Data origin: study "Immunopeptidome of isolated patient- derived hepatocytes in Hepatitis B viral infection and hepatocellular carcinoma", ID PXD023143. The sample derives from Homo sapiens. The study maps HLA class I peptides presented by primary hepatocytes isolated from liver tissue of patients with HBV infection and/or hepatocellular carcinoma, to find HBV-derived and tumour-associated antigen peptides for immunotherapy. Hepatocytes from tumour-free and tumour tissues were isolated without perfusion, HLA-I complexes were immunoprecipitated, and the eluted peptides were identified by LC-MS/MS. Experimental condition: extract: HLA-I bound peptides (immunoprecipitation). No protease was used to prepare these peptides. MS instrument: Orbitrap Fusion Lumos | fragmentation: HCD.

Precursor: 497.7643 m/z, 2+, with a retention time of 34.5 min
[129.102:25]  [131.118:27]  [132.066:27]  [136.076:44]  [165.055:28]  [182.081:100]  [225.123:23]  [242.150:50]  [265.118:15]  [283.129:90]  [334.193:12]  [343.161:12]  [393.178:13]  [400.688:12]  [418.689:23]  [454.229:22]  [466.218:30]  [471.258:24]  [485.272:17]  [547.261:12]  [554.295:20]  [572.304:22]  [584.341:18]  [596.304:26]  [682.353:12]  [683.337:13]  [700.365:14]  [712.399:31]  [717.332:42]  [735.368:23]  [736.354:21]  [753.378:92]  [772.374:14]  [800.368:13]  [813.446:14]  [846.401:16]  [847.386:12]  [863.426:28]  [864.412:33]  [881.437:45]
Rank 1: IQKDVQTY
Confidence: 99%
Next best: n/a
Mods: none | Molecular formula: C44H71N11O15 | Theoretical neutral mass: 993.5131 Da | Explained intensity: 62% | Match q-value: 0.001 | Protein match: Arsenite methyltransferase (AS3MT, Q9HBK9) | Residues: 9-16 | Precursor neutral mass: 993.514 Da
Marked peaks: 136.076 [Imm-Y], 182.081 [y1], 225.123 [b2-NH3], 242.150 [b2], 265.118 [y2-H2O], 283.129 [y2], 343.161 [DVQ internal], 393.178 [y3-H2O], 471.258 [QKDV internal], 485.272 [b4], 584.341 [b5], 712.399 [b6], 735.368 [y6-H2O], 736.354 [y6-NH3], 753.378 [y6], 813.446 [b7], 863.426 [y7-H2O], 864.412 [y7-NH3], 881.437 [y7]